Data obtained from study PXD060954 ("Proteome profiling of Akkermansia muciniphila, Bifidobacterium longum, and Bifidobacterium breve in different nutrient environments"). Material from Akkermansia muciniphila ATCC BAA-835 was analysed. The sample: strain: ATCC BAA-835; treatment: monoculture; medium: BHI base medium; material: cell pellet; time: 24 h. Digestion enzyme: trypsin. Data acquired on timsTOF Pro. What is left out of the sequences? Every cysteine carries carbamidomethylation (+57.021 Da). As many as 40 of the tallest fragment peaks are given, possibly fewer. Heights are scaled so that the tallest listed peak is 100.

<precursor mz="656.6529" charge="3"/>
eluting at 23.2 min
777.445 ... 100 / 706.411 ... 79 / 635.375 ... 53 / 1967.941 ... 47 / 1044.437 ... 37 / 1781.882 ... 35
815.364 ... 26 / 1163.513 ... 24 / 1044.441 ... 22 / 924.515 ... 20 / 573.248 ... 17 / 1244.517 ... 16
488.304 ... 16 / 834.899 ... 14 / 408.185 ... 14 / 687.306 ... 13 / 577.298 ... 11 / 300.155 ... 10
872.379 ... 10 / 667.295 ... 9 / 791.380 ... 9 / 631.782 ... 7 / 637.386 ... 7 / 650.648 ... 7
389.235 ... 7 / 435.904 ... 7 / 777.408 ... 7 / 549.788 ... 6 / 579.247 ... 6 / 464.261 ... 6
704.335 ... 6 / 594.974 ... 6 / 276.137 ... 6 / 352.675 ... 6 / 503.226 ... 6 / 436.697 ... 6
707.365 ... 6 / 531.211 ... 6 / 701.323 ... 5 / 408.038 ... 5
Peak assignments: {"777.445": "y7+", "706.411": "y6+", "635.375": "y5+", "1967.941": "prec+", "1044.437": "b10+", "1781.882": "y16+", "815.364": "b7+", "924.515": "y8+", "1244.517": "b12-H2O+", "488.304": "y4+", "834.899": "y15++", "408.185": "b7++", "687.306": "b6+", "577.298": "y11++", "300.155": "b3+", "872.379": "b8+", "667.295": "b13++", "791.380": "y14++", "631.782": "b12++", "650.648": "prec-H2O+++", "389.235": "y7++", "436.697": "b8++"}
Suggested sequence: DALSHYQGN[Deamidated]GFAAFDILK
Estimated confidence: very likely, 95%
Intensity explained: 78%; From protein: Tetratricopeptide TPR_2 repeat protein (Amuc_0025, B2UL83); Protein positions: 461-478; Residues whose order the peaks leave open: D1-A2, H5-Y6, N9-G10, D15-K18